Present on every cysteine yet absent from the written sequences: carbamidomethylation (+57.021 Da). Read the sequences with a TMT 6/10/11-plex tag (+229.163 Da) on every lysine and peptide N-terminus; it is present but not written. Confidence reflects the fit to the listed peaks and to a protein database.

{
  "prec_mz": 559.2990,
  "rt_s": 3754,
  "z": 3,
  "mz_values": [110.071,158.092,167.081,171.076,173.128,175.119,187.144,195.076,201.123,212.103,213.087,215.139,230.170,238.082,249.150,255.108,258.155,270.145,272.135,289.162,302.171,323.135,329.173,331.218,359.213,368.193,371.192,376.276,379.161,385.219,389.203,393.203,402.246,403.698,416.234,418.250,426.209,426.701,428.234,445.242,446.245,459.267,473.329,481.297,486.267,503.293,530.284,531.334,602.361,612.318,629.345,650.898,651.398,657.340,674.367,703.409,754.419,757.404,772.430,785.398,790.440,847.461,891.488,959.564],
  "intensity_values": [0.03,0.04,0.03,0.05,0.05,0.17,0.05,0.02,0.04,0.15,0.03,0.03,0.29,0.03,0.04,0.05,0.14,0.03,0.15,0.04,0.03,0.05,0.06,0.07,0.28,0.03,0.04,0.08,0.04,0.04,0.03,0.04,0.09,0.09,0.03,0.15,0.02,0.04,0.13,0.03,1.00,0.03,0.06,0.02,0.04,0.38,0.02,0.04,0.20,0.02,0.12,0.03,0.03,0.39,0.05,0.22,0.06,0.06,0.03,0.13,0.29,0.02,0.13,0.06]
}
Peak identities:
m/z 175.119: y1 +R
m/z 289.162: y2 +N
m/z 402.246: y3 +L
m/z 503.293: y4 +T
m/z 602.361: y5 +V
m/z 703.409: y6 +T
m/z 790.440: y7 +S
m/z 891.488: y8 +T
m/z 359.213: b1 +E
m/z 446.245: b2 +S
m/z 657.340: b4 +PN
m/z 785.398: b5 +Q
m/z 158.092: y1-NH3
m/z 272.135: y2-NH3
m/z 385.219: y3-NH3
m/z 486.267: y4-NH3
m/z 772.430: y7-H2O
m/z 428.234: b2-H2O
m/z 331.218: a1
m/z 418.250: a2
m/z 629.345: a4
m/z 757.404: a5
m/z 173.128: int(TV-CO)
m/z 187.144: int(TL-CO)
m/z 201.123: int(TV)
m/z 212.103: int(PN)
m/z 215.139: int(TL)
m/z 302.171: int(TVT)
m/z 389.203: int(TSTV)
m/z 230.170: cleaved tag
Putative IDs: {"ESPNQTSTVTLNR": 0.99}
Modifications: only the fixed ones | Theoretical neutral mass: 1674.8740 Da | Mass error: +0.7 ppm | Share of listed intensity explained: 77% | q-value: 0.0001 | Measured neutral mass: 1674.875 Da

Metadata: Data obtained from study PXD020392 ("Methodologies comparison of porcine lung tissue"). The specimen is from Sus scrofa domesticus. Sample details: material: lung tissue; tmt mix: control and hydrogen sulfide inhalation lung samples; fraction: fraction 4. The proteins underwent trypsin digestion. Precursors were fragmented using HCD; instrument: Orbitrap Fusion Lumos.